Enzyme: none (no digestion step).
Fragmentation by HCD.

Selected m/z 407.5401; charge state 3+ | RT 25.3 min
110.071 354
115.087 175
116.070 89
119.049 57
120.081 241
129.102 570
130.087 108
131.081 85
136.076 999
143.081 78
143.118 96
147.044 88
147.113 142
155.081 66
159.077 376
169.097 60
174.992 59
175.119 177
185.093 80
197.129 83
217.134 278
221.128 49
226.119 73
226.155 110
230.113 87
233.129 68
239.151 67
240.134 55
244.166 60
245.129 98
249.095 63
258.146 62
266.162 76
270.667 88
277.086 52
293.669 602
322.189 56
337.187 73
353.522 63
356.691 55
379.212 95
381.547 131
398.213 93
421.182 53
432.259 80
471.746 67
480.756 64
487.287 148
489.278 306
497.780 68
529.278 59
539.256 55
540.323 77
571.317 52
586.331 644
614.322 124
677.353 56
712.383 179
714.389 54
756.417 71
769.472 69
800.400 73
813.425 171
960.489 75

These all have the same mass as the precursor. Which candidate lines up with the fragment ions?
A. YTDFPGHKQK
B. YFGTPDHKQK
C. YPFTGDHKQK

Candidate C. Matched b and y ions by option: 4 for A, 4 for B and 9 for C.

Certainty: 99%
Annotation:
ion	m/z
immonium H	110.071
immonium F	120.081
y1-H2O+	129.102
y1-NH3+	130.087
immonium Y	136.076
y1+	147.113
a2+	233.129
y2-NH3+	258.146
y4++	270.667
y6++	356.691
y7-H2O++	398.213
y8-H2O++	471.746
y8++	480.756
y9++	529.278
y4+	540.323
y6+	712.383
y7+	813.425
y8+	960.489